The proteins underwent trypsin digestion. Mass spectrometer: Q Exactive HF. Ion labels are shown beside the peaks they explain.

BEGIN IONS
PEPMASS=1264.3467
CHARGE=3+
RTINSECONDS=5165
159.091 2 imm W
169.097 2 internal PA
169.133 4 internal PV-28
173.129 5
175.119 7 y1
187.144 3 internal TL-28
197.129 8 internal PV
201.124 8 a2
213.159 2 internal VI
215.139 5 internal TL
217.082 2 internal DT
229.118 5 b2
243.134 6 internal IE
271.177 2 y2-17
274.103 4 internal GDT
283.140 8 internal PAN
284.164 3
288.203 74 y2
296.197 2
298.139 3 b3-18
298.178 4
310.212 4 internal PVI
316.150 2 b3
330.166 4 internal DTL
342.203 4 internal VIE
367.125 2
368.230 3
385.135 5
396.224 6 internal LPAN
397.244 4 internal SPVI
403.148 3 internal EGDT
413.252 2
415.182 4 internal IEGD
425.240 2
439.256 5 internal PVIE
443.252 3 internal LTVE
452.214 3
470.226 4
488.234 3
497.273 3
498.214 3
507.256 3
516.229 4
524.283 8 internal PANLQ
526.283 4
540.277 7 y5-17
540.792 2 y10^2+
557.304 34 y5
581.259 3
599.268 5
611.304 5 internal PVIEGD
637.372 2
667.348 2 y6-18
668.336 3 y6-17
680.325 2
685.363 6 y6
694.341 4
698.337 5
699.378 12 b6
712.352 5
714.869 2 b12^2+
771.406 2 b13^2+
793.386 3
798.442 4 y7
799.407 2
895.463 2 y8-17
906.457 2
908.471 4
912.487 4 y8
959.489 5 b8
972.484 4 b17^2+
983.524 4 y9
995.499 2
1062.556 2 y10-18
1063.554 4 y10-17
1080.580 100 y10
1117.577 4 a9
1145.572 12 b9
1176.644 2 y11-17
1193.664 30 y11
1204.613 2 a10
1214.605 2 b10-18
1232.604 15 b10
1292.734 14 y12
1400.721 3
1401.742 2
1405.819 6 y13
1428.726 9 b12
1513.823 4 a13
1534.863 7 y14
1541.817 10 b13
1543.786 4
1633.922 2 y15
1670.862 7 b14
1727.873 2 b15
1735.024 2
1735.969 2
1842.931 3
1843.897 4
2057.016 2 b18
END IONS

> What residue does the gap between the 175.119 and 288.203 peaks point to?
For a gap of 113.084, the match is leucine or isoleucine (L/I), with residue mass 113.084.

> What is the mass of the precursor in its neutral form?
Computed: 3790.018 Da. Method: (m/z − 1.00728) × 3.

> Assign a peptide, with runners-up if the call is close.
DLSLNRPYWSPVIEGDTLTVELVLPANLQPGDLR
How sure: high

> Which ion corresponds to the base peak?
m/z 1080.580 is assigned as y10, that is, the last 10 residues (PANLQPGDLR), charge 1+.

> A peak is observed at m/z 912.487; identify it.
Peak at m/z 912.487, assigned y8: the last 8 residues (NLQPGDLR), charge 1+.

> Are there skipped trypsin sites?
Missed sites: 0.

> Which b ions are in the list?
b2, b3, b6, b8, b9, b10, b12, b13, b14, b15, b17 and b18.